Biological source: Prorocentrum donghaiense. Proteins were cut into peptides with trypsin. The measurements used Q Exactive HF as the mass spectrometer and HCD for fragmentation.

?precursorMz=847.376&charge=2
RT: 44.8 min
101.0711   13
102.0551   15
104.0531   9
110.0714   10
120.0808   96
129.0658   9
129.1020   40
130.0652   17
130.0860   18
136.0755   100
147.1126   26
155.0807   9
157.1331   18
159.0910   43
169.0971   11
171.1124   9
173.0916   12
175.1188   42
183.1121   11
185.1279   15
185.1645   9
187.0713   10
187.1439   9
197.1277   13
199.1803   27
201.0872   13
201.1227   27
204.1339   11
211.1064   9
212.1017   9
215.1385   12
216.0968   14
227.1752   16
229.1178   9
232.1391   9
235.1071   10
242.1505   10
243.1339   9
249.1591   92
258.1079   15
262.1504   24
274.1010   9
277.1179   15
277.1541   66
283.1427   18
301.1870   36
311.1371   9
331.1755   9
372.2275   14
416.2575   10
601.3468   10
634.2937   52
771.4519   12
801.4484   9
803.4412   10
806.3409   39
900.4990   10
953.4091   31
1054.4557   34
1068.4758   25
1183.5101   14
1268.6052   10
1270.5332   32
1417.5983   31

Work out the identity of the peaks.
[(175.1188, "y1 +R"), (262.1504, "y2 +S"), (634.2937, "y5 +GWE"), (806.3409, "y7 +GD"), (953.4091, "y8 +F"), (1054.4557, "y9 +T"), (1270.5332, "y11 +SE"), (1417.5983, "y12 +F"), (277.1541, "b2 +IY"), (249.1591, "a2"), (235.1071, "FS internal"), (283.1427, "YF-28 internal"), (311.1371, "YF internal"), (102.0551, "E immonium"), (120.0808, "F immonium"), (136.0755, "Y immonium"), (159.0910, "W immonium")]

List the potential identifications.
IYFSETFGDGWESR
Confidence in the match: very high, 99%

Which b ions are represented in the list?
b2.

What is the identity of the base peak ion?
The peak at m/z 136.0755 belongs to Y immonium, i.e. the immonium ion of tyrosine.

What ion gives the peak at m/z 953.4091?
The peak at m/z 953.4091 is assigned to y8, which represents the last 8 residues (FGDGWESR), charge 1+.

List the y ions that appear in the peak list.
y1, y2, y5, y7, y8, y9, y11 and y12.